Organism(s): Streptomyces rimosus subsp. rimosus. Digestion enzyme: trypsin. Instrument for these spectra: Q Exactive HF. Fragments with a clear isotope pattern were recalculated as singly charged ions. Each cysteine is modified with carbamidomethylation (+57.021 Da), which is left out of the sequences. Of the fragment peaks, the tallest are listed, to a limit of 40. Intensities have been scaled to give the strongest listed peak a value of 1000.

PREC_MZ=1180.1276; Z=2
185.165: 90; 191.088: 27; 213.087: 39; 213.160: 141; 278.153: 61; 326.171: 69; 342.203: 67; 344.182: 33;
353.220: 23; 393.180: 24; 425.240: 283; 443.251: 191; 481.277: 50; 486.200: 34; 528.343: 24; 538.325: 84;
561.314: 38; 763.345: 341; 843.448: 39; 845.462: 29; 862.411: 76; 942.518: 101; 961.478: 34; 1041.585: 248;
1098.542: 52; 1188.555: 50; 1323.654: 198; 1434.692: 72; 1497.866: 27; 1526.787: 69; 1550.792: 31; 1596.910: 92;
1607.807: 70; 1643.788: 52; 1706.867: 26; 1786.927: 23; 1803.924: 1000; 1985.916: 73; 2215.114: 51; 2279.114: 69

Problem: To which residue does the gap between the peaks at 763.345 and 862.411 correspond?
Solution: The spacing comes out at 99.066. That corresponds to valine (V), residue mass 99.068.

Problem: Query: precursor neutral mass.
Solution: Applying (m/z − 1.00728) × 2 yields 2358.241 Da.

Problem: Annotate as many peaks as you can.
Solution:
m/z 1803.92: y16
m/z 763.35: y6
m/z 425.24: b4-H2O
m/z 1323.65: y11
m/z 443.25: b4
m/z 213.16: b2
m/z 1596.91: b15
m/z 185.17: a2
m/z 538.33: b5-H2O
m/z 862.41: y7
m/z 1434.69: y12-NH3
m/z 1607.81: y14
m/z 326.17: int(IET-H2O)
m/z 342.20: b3
m/z 278.15: y2
m/z 1098.54: y9
m/z 481.28: int(PVGVQ)
m/z 561.31: int(PQHVV)
m/z 961.48: y8
m/z 486.20: int(PSWD)
m/z 344.18: int(IET)
m/z 1550.79: y13
m/z 1706.87: y15
m/z 393.18: y3
m/z 353.22: int(PVGV)

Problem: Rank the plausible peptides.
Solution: VIETIPVGVQPQHVVPSWDMK
How sure: 0.99

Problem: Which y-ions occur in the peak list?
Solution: y2, y3, y6, y7, y8, y9, y11, y13, y14, y15 and y16.